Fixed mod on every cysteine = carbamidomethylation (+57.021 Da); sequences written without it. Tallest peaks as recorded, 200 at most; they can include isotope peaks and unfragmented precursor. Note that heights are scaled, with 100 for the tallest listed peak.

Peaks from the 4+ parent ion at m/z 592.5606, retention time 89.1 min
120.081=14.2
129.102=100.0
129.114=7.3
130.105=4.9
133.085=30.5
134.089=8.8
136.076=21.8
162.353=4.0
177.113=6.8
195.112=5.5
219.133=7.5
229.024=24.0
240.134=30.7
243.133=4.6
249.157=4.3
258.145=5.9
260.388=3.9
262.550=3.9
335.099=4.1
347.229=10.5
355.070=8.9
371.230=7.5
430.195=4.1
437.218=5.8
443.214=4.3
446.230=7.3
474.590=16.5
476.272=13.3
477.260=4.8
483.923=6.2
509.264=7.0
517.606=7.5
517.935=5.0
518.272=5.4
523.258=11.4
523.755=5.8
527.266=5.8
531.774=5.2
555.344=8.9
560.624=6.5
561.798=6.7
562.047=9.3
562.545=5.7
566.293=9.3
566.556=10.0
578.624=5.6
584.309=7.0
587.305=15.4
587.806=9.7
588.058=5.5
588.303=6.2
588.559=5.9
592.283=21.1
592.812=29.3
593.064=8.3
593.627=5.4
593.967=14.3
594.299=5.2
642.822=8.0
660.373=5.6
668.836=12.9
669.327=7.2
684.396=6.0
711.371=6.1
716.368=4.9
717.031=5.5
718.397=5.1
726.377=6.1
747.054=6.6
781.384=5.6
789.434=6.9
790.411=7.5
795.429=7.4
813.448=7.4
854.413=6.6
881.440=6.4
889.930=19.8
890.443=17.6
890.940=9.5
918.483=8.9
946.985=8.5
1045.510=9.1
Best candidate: KAM(+15.99)REENGLKYIEEAIEKLS
Probability: 0.99
Formula: C102H171N27O35S
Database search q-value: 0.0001
Protein: Glutamine synthetase (GLUL, P15104)
Protein's organism: Homo sapiens
Stretches of unproven order: A2-G8, L19-S20
Labelled peaks: 219.133 = y2, 347.229 = y3, 476.272 = y4, 789.434 = y7, 918.483 = y8, 718.397 = y12(2+), 747.054 = y19(3+), 1045.510 = b9, 523.258 = b9(2+), 587.305 = b10(2+), 668.836 = b11(2+), 446.230 = b11(3+), 483.923 = b12(3+), 854.413 = b14(2+), 889.930 = b15(2+), 717.031 = b18(3+), 795.429 = y14-17(2+), 243.133 = b4-18(2+), 716.368 = b12-18(2+), 781.384 = b13-17(2+), 881.440 = b15-17(2+), 588.058 = precursor-18(4+), 371.230 = IEK internal, 443.214 = IEEA internal, 129.114 = R immonium, 136.076 = Y immonium, 523.755 = b9(2+) iso1, 587.806 = b10(2+) iso1, 588.303 = b10(2+) iso2

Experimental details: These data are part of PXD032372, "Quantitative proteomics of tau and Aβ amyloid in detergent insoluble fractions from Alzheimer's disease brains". The origin of the sample is Homo sapiens. The sample: material: frontal cortex; clinical group: Alzheimer's disease. The enzyme used for digestion was Lys-N. Fragmentation: HCD; instrument: Orbitrap Eclipse.